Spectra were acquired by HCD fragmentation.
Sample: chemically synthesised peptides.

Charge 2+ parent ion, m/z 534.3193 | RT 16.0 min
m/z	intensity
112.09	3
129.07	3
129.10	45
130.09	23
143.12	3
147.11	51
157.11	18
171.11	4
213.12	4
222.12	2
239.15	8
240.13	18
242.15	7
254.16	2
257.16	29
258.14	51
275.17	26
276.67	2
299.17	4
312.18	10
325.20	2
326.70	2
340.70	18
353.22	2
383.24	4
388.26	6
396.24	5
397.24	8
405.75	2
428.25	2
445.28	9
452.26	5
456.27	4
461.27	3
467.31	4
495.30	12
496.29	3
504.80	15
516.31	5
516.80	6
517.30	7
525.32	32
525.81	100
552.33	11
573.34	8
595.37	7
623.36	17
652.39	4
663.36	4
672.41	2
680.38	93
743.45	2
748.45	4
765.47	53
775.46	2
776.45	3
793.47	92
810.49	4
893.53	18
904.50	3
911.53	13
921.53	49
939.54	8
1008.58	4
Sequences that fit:
- RPAAVGAGLQK - very high
PTMs: none | Elemental formula: C46H82N16O13 | Monoisotopic mass: 1066.6247 Da | Error: -0.6 ppm
Annotation: 112.09 R-NH3 immonium | 129.07 int. GA | 129.10 y1-H2O+ | 130.09 y1-NH3+ | 143.12 int. AV-CO | 147.11 y1+ | 171.11 int. AV | 239.15 b5-H2O++ | 240.13 int. PAA | 242.15 int. LQ | 254.16 b2+ | 257.16 y2-H2O+ | 258.14 y2-NH3+ | 275.17 y2+ | 276.67 b6++ | 299.17 int. GLQ | 312.18 b7++ | 325.20 b3+ | 340.70 b8++ | 388.26 y3+ | 396.24 b4+ | 397.24 b9++ | 428.25 y4-NH3+ | 445.28 y4+ | 452.26 b10-H2O++ | 456.27 y10++ | 461.27 b10++ | 467.31 a5+ | 495.30 b5+ | 516.31 y5+ | 525.32 precursor-H2O++ | 525.81 precursor-NH3++ | 552.33 b6+ | 573.34 y6+ | 595.37 a7+ | 623.36 b7+ | 652.39 a8+ | 663.36 b8-NH3+ | 672.41 y7+ | 680.38 b8+ | 743.45 y8+ | 765.47 a9+ | 775.46 b9-H2O+ | 776.45 b9-NH3+ | 793.47 b9+ | 893.53 a10+ | 904.50 b10-NH3+ | 911.53 y10+ | 921.53 b10+